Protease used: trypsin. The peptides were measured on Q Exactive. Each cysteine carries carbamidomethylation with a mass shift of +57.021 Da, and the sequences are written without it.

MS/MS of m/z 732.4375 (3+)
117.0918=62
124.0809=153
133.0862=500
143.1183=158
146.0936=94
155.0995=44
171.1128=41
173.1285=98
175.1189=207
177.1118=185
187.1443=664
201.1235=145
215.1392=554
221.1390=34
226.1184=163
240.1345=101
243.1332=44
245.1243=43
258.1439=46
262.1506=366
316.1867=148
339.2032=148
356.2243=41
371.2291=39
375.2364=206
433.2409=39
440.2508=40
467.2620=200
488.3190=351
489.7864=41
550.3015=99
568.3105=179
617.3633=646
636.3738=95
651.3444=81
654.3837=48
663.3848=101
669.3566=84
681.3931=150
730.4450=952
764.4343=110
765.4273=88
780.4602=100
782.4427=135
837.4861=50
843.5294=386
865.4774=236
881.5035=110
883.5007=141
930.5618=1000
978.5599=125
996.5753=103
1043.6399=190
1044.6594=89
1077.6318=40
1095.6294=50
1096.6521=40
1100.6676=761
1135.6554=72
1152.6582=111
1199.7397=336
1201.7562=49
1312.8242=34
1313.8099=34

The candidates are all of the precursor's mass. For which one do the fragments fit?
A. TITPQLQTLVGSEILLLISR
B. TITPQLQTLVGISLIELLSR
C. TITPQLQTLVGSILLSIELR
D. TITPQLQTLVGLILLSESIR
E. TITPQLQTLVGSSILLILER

Answer: B
Series b and y, matched ions: 16 for A, 20 for B, 16 for C, 15 for D and 13 for E.

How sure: 0.99
Peak labels:
143.1183	int GI-CO
171.1128	int GI
173.1285	int IS-CO
175.1189	y1
187.1443	a2
201.1235	int IS
215.1392	b2
226.1184	int PQ
240.1345	int GIS-H2O
243.1332	int IE
245.1243	y2-NH3
258.1439	int GIS
262.1506	y2
316.1867	b3
339.2032	int PQL
371.2291	int TLVG
375.2364	y3
440.2508	int ITPQ
467.2620	int PQLQ
488.3190	y4
568.3105	int PQLQT
617.3633	y5
636.3738	b6-H2O
654.3837	b6
681.3931	int PQLQTL
730.4450	y6
764.4343	b7-H2O
782.4427	b7
843.5294	y7
865.4774	b8-H2O
883.5007	b8
930.5618	y8
978.5599	b9-H2O
996.5753	b9
1043.6399	y9
1077.6318	b10-H2O
1095.6294	b10
1100.6676	y10
1152.6582	b11
1199.7397	y11
1312.8242	y12